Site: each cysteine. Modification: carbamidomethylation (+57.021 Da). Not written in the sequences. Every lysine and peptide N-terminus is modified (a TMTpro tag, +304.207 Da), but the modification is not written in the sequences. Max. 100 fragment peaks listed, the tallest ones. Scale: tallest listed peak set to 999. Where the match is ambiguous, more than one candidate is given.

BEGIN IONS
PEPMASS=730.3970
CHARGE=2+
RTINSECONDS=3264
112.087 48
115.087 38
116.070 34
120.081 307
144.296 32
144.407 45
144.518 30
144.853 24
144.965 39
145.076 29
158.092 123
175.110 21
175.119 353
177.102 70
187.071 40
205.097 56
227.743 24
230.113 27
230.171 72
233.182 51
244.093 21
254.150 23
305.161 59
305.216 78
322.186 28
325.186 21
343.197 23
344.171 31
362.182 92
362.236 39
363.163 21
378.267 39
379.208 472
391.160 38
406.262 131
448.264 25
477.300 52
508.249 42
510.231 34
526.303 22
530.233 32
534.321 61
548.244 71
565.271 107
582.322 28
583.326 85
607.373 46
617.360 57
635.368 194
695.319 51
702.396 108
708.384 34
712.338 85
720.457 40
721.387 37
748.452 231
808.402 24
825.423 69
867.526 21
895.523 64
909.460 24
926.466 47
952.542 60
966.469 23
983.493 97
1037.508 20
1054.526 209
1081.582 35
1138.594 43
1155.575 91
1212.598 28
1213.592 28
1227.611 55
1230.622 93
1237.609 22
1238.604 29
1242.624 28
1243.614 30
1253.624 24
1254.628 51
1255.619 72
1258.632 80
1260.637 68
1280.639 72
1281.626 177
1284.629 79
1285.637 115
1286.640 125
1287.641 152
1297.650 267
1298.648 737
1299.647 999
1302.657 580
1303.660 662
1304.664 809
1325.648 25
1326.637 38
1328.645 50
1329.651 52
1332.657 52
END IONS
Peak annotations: R-NH3 immonium = 112.09, F immonium = 120.08, y1-NH3 = 158.09, y1 = 175.12, internal-AGT = 230.11, internal-GEG = 244.09, y2-NH3 = 305.16, cleaved tag = 305.22, y2 = 322.19, internal-AGTL = 343.20, y3-NH3 = 362.18, a1 = 378.27, y3 = 379.21, internal-FGEG = 391.16, b1 = 406.26, b2 = 477.30, y4 = 508.25, b3 = 534.32, y5-NH3 = 548.24, y5 = 565.27, a4 = 607.37, b4-H2O = 617.36, b4 = 635.37, y6-NH3 = 695.32, y6 = 712.34, a5 = 720.46, precursor-H2O++ = 721.39, b5 = 748.45, y7-NH3 = 808.40, y7 = 825.42, a6 = 867.53, b6 = 895.52, y8 = 926.47, b7 = 952.54, y9-NH3 = 966.47, y9 = 983.49, y10-NH3 = 1037.51, y10 = 1054.53, b8 = 1081.58, b9 = 1138.59
Candidate: TAGTLFGEGFR - 0.99
Molecular formula: C60[13C]7H103N15[15N]2O19
Theoretical neutral mass: 1458.7792 Da
Precursor mass error: +0.2 ppm
Explained intensity: 35%
Cleavages seen: 10 of 10

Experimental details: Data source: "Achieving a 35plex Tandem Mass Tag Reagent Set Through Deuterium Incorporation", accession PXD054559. Source species: Homo sapiens. Sample details: material: cells. Cleavage enzyme: trypsin. Fragmentation was carried out by HCD.